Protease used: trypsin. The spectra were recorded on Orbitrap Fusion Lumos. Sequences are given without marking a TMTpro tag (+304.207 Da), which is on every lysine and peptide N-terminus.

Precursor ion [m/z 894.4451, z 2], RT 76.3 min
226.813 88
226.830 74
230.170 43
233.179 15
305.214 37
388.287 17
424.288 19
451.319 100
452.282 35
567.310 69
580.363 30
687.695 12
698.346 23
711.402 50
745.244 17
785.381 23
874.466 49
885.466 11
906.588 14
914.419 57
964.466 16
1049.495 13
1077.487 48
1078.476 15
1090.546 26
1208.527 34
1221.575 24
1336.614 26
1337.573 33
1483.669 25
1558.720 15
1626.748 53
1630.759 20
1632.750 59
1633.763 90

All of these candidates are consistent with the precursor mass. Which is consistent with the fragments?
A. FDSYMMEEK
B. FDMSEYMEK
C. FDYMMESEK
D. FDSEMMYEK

Answer: B

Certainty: 99%
Annotation: 305.214 is tag ion | 424.288 is a1 | 451.319 is y1 | 452.282 is b1 | 567.310 is b2 | 580.363 is y2 | 698.346 is b3 | 711.402 is y3 | 785.381 is b4 | 874.466 is y4 | 914.419 is b5 | 1049.495 is a6 | 1077.487 is b6 | 1090.546 is y6 | 1208.527 is b7 | 1221.575 is y7 | 1336.614 is y8 | 1337.573 is b8